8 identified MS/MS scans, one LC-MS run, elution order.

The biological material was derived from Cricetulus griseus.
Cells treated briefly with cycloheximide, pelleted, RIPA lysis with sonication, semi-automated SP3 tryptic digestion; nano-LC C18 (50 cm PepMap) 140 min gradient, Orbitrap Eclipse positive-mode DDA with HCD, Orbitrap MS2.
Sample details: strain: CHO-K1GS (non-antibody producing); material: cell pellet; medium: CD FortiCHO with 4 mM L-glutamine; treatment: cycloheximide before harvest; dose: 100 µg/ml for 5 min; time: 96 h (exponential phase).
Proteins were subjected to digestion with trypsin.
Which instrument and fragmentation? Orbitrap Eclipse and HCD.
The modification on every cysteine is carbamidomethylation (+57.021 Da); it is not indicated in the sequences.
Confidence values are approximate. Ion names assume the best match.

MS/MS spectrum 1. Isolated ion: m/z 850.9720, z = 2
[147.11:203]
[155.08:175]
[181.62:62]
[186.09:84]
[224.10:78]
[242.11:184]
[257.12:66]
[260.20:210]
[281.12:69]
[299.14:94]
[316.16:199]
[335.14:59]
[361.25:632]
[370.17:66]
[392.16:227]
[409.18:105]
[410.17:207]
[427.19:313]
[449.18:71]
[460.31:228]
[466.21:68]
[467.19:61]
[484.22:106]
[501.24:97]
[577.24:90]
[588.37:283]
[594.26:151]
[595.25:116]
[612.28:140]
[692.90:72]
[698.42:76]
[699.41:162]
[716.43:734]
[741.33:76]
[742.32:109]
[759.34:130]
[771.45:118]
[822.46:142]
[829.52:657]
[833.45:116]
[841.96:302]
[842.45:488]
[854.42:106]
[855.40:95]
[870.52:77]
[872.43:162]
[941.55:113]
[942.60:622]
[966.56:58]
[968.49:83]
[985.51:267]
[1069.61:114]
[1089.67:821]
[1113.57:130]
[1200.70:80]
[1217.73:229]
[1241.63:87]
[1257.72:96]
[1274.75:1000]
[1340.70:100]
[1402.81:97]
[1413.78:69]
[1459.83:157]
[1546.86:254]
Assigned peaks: y1 +K (147.11), y2 +L (260.20), y3 +T (361.25), y4 +V (460.31), y5 +Q (588.37), y6 +Q (716.43), y7 +I (829.52), y8 +L (942.60), y9 +F (1089.67), y10 +Q (1217.73), y11 +G (1274.75), y12 +Q (1402.81), y13 +G (1459.83), y14 +S (1546.86), y15++ +P (822.46), b2 +GP (155.08), b3 +S (242.11), b4 +G (299.14), b5 +Q (427.19), b6 +G (484.22), b7 +Q (612.28), b8 +F (759.34), b9 +L (872.43), b10 +I (985.51), b11 +Q (1113.57), b12 +Q (1241.63), b13 +V (1340.70), y6-H2O (698.42), y6-NH3 (699.41), y10-NH3 (1200.70), y11-NH3 (1257.72), y12-H2O++ (692.90), b3-H2O (224.10), b4-H2O (281.12), b5-H2O (409.18), b5-NH3 (410.17), b6-H2O (466.21), b6-NH3 (467.19), b7-H2O (594.26), b7-NH3 (595.25), b8-H2O (741.33), b8-NH3 (742.32), b9-H2O (854.42), b9-NH3 (855.40), b10-NH3 (968.49), parent-H2O++ (841.96), parent-NH3++ (842.45), int GQ (186.09), int QQ (257.12), int PSGQ (370.17)
Sequences that fit:
  GPSGQGQFLIQQVTLK, near certain
Calculated monoisotopic mass: 1699.9257 Da | Mass error: +2.2 ppm | Cleavages seen: 15 of 15 | Neutral mass: 1699.929 Da | Order taken from the database: none
Probable co-eluting peptide: QCSSGLQAVANIAGGIR, charge 2, m/z 851.44; its peaks: y8 (771.45), y9 (870.52), y10 (941.55), y11 (1069.61), y15 (1413.78)

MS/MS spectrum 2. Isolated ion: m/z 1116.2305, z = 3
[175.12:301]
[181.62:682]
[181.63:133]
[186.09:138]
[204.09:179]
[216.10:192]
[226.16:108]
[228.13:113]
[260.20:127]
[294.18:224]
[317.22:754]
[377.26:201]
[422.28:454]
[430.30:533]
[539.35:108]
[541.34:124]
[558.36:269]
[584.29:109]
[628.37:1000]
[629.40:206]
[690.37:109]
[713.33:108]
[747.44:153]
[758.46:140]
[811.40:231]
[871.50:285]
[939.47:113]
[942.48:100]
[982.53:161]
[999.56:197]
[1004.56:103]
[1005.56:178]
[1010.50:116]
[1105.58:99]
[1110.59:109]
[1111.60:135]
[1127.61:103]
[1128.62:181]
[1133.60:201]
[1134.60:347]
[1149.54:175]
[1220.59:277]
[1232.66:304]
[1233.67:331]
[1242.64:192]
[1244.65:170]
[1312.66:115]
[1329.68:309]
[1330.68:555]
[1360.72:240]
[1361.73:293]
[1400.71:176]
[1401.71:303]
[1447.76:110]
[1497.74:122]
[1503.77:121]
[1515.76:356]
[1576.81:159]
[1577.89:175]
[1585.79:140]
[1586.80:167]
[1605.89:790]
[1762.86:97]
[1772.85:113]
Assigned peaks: y2 +LK (260.20), y3 +G (317.22), y4 +L (430.30), y5 +Q (558.36), y6 +A (629.40), y8 +NQ (871.50), y9 +Q (999.56), y10 +Q (1127.61), y11 +D (1242.64), y12 +S (1329.68), y13 +A (1400.71), y15 +AN (1585.79), b2 +KP (226.16), b4 +PV (422.28), b7 +PLD (747.44), b9 +WA (1004.56), b10 +E (1133.60), b11 +V (1232.66), b12 +Q (1360.72), b13 +S (1447.76), y5-NH3 (541.34), y9-NH3 (982.53), y10-NH3 (1110.59), y12-NH3 (1312.66), y14-NH3 (1497.74), int PPV (294.18), b11 isotope (1233.67), b12 isotope (1361.73), y15 isotope (1586.80)
Sequences that fit:
  KPPVPLDWAEVQSQGEANASDQQNQAQLGLK, near certain
Calculated monoisotopic mass: 3345.6589 Da | Mass error: +3.2 ppm | Cleavages seen: 20 of 30 | Neutral mass: 3345.670 Da | Order taken from the database: K1-P2, P3-V4, P5-D7, W8-A9, Q14-E16, A17-N18, N24-Q25, L30-K31

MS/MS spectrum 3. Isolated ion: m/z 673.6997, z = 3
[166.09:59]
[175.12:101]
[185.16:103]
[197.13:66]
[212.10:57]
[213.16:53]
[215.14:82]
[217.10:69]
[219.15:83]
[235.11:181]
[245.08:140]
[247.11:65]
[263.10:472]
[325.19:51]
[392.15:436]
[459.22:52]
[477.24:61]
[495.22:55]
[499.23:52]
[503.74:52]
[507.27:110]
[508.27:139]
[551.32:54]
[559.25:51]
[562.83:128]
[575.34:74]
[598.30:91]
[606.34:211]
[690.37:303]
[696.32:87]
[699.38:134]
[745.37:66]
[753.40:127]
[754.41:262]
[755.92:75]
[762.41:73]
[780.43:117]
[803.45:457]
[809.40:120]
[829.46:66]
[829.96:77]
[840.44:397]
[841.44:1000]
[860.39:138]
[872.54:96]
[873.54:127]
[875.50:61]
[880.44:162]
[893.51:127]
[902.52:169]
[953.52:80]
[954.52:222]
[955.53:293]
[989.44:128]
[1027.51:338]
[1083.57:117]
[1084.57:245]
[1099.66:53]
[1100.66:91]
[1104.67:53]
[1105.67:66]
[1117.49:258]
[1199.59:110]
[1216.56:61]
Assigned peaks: y5 (696.32), y6 +I (809.40), y7 +A (880.44), y8 +F (1027.51), b7 (780.43), b8 +L (893.51), b5-H2O (551.32), b7-H2O (762.41), b8-H2O (875.50)
Sequences that fit:
  ETKPIPNLVFAIEQYEK, very likely
Calculated monoisotopic mass: 2018.0724 Da | Mass error: +2.4 ppm | Cleavages seen: 6 of 16 | Neutral mass: 2018.077 Da | Order taken from the database: E1-N7, E13-K17

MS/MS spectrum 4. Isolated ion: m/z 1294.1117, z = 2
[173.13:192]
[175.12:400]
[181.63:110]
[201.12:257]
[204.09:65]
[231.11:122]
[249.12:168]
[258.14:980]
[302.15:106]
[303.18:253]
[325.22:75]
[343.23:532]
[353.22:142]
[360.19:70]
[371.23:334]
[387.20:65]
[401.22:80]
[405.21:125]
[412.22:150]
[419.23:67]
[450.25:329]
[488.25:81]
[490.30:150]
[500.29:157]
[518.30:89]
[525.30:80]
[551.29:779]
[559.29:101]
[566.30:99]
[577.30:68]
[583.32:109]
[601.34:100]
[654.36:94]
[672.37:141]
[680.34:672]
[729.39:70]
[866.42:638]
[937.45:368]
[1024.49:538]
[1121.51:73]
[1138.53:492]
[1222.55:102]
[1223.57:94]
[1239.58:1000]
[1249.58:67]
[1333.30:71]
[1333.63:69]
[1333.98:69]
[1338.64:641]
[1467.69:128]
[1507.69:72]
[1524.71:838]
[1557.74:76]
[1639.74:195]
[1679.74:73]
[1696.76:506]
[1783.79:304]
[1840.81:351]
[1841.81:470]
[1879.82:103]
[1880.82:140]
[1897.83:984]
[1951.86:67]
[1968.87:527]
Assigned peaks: y1 +R (175.12), y2 +Q (303.18), y3 +F (450.25), y4 +T (551.29), y5 +E (680.34), y6 +W (866.42), y7 +A (937.45), y8 +S (1024.49), y9 +N (1138.53), y10 +T (1239.58), y11 +V (1338.64), y12 +E (1467.69), y13 +G (1524.71), y14 +D (1639.74), y15 +G (1696.76), y16 +S (1783.79), y17 +G (1840.81), y18 +G (1897.83), y19 +A (1968.87), b2 +SL (201.12), b3 +G (258.14), b4 +I (371.23), b5 +F (518.30), b14 (1249.58), y9-NH3 (1121.51), y10-NH3 (1222.55), y13-NH3 (1507.69), y15-NH3 (1679.74), y18-H2O (1879.82), y18-NH3 (1880.82), b4-H2O (353.22), b5-H2O (500.29), b6-H2O (601.34), b7-H2O (672.37), b8-H2O (729.39), a2 (173.13), a4 (343.23), a5 (490.30), int FT-H2O (231.11), int FT (249.12), int GIFT (419.23), y17 isotope (1841.81)
Sequences that fit:
  SLGIFTAGGSGDGEVTNSAWETFQR, near certain
Calculated monoisotopic mass: 2586.1987 Da | Mass error: +3.9 ppm | Cleavages seen: 23 of 24 | Neutral mass: 2586.209 Da | Order taken from the database: S1-L2

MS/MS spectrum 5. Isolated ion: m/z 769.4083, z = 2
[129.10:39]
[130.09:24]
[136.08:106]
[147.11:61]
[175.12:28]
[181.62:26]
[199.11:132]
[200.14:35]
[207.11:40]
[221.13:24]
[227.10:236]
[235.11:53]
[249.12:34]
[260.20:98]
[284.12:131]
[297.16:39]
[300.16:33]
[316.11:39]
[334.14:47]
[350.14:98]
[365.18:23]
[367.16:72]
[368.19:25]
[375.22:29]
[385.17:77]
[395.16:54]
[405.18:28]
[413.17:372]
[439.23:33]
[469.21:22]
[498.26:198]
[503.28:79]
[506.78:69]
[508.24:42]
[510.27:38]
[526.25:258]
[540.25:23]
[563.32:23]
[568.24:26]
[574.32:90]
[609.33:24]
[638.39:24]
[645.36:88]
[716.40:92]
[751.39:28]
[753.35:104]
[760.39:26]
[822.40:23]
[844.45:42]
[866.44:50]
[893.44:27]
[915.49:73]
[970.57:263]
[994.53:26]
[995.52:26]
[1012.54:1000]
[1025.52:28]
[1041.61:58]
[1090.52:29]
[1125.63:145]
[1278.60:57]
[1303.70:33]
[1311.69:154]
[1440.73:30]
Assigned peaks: y1 +K (147.11), y8 (970.57), y9 +A (1041.61), y11 +DF (1303.70), b2 +YA (235.11), b3 +D (350.14), b5 +FA (568.24), y1-H2O (129.10), y1-NH3 (130.09), a2 (207.11), a5 (540.25), immonium Y (136.08)
Sequences that fit:
  YADFAPSLLQVWK, very likely
Calculated monoisotopic mass: 1536.7977 Da | Mass error: +2.8 ppm | Cleavages seen: 5 of 12 | Neutral mass: 1536.802 Da | Order taken from the database: Y1-A2, P6-W12

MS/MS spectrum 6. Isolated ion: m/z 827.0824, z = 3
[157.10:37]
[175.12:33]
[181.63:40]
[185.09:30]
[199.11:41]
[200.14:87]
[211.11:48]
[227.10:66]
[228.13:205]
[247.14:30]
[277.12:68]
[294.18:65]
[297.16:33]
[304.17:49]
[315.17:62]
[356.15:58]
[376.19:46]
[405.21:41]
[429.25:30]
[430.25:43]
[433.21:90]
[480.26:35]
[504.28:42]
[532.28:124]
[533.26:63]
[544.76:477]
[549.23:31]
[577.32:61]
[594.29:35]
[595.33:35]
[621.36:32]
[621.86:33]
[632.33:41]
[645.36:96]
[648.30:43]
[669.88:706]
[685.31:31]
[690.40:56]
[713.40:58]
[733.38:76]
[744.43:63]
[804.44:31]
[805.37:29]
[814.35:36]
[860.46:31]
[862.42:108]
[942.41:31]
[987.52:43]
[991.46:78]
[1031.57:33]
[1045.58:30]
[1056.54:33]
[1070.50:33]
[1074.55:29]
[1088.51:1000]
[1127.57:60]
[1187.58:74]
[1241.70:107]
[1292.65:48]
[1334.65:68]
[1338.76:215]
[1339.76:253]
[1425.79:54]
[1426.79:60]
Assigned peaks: y4 (533.26), y5 +V (632.33), y6 +T (733.38), y7 +E (862.42), y8 +E (991.46), y9 +P (1088.51), y9++ (544.76), y10 +V (1187.58), y10++ (594.29), y11 +F (1334.65), b2 +GV (157.10), b3 +F (304.17), b4 +E (433.21), b5 +V (532.28), b6 +I (645.36), b7 +V (744.43), b9 +DQ (987.52), b10 +S (1074.55), b12 +AF (1292.65), y9-H2O (1070.50), b10-H2O (1056.54), b11-H2O (1127.57), a4 (405.21), a5 (504.28), int PE-CO (199.11), int PE (227.10), int VF (247.14), int FE (277.12), int PEE (356.15), int VFE (376.19), int PEETVE (685.31)
Sequences that fit:
  GVFEVIVDQSAFVPEETVEEQK, near certain
Calculated monoisotopic mass: 2478.2166 Da | Mass error: +3.5 ppm | Cleavages seen: 16 of 21 | Neutral mass: 2478.225 Da | Order taken from the database: G1-V2, D8-Q9, E19-K22

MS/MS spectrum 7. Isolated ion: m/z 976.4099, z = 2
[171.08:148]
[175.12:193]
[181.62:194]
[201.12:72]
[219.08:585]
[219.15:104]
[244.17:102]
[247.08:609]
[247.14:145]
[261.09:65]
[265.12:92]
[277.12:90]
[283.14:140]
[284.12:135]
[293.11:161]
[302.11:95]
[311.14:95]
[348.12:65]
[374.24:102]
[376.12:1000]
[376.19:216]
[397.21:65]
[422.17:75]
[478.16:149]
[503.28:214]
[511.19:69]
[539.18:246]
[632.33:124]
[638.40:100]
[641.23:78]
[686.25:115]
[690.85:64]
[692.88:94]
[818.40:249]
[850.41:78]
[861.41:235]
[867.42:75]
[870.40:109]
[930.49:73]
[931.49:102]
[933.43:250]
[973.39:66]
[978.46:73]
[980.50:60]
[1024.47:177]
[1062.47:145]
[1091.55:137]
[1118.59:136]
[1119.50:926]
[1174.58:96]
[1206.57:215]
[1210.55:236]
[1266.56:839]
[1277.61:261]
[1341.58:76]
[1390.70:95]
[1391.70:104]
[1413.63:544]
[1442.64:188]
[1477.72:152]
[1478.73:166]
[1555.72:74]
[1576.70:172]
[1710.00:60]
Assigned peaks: y3 +QVK (374.24), y4 +E (503.28), y5 +E (632.33), y6 +W (818.40), y7 +D (933.43), y8 +E (1062.47), y9 +G (1119.50), y10 +F (1266.56), y11 +F (1413.63), y12 +Y (1576.70), b2 +DM (247.08), b3 +E (376.12), b4 +Y (539.18), b5 +F (686.25), a2 (219.08), a3 (348.12), a4 (511.19), int ME (261.09), int EY-CO (265.12), int YF-CO (283.14), int EY (293.11), int DW (302.11), int YF (311.14)
Sequences that fit:
  DMEYFFGEDWEEQVK, near certain
Calculated monoisotopic mass: 1950.7982 Da | Mass error: +3.6 ppm | Cleavages seen: 11 of 14 | Neutral mass: 1950.805 Da | Order taken from the database: D1-M2, Q13-K15
Probable co-eluting peptide: VFEVSLADLQNDEVAFR, charge 2, m/z 976.50; its peaks: y1 (175.12), b2 (247.14), b3 (376.19), y7 (850.41), y8 (978.46), y9 (1091.55), y10 (1206.57), y11 (1277.61), y12 (1390.70), y13 (1477.72)

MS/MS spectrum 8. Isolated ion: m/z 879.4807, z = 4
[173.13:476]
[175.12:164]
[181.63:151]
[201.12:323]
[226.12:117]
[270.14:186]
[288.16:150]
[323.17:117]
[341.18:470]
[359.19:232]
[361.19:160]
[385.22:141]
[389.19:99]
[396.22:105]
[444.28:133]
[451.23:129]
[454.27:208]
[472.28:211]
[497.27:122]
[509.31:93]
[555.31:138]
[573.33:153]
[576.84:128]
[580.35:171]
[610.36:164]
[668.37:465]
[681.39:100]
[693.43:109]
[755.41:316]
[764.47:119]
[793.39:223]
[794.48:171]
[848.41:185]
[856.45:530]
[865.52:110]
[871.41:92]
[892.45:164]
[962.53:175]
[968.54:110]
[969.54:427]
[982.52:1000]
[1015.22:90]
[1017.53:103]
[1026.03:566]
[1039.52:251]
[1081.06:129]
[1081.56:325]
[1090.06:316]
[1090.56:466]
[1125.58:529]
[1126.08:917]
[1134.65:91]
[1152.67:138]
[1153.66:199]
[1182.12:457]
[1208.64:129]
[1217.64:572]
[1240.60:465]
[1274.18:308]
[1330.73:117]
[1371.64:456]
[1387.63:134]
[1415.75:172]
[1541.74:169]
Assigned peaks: y3 +THK (385.22), y6 +PSV (668.37), y7 +S (755.41), y8 +T (856.45), y9 +L (969.54), y11 +AI (1153.66), y13 +FD (1415.75), y19++ (982.52), y20++ +S (1026.03), y21++ +Q (1090.06), y22++ +A (1125.58), y23++ +L (1182.12), y24++ +A (1217.64), y25++ +L (1274.18), y26++ +L (1330.73), y28+++ +PQ (962.53), y30+++ +TG (1015.22), b2 +SL (201.12), b3 +S (288.16), b4 +A (359.19), b5 +L (472.28), b6 +T (573.33), b10 (968.54), b12 +LA (1152.67), y20-NH3++ (1017.53), y21-H2O++ (1081.06), y21-NH3++ (1081.56), b3-H2O (270.14), b4-H2O (341.18), b5-H2O (454.27), b6-H2O (555.31), b12-H2O (1134.65), b25-NH3++ (1208.64), a2 (173.13), a5 (444.28), int PQ (226.12), int GPQL (396.22), y21++ isotope (1090.56), y22++ isotope (1126.08)
Sequences that fit:
  SLSALTGPQLLALAQSPAGSHVFDAILTSPSVTHK, near certain
Calculated monoisotopic mass: 3513.8831 Da | Mass error: +3.0 ppm | Cleavages seen: 21 of 34 | Organism: Cricetulus griseus | Neutral mass: 3513.894 Da | Order taken from the database: S1-L2, P8-Q9, P17-V22, F23-D24, A25-I26, P30-V32, T33-K35